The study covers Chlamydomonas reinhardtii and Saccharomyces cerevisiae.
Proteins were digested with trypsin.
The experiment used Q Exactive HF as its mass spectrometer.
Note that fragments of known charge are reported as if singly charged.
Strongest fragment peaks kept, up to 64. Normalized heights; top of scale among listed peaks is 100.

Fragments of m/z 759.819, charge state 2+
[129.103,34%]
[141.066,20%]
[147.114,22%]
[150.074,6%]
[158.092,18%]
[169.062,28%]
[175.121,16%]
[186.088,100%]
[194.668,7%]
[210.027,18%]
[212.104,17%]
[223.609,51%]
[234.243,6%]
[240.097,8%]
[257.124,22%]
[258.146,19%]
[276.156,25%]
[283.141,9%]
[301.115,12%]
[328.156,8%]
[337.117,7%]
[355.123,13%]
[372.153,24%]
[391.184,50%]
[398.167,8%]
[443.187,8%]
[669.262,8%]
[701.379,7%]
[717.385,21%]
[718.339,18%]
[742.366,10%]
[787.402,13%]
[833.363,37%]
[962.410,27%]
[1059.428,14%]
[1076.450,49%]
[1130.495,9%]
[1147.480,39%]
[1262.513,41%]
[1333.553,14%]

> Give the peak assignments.
147.114 y1 | 276.156 y2 | 391.184 y3 | 718.339 y6 | 833.363 y7 | 962.410 y8 | 1076.450 y9 | 1147.480 y10 | 1262.513 y11 | 1333.553 y12 | 186.088 b2 | 257.124 b3 | 372.153 b4 | 443.187 b5 | 129.103 y1-H2O | 258.146 y2-H2O | 1059.428 y9-NH3 | 169.062 b2-NH3 | 240.097 b3-NH3 | 355.123 b4-NH3 | 158.092 a2 | 301.115 internal-NAD

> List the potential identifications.
ANADANEDNNVDEK
ID confidence: 99%

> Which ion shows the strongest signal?
m/z 186.088 is identified as b2, representing the first 2 residues (AN), charge 1+.

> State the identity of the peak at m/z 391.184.
That's y3 at m/z 391.184, in other words the last 3 residues (DEK), charge 1+.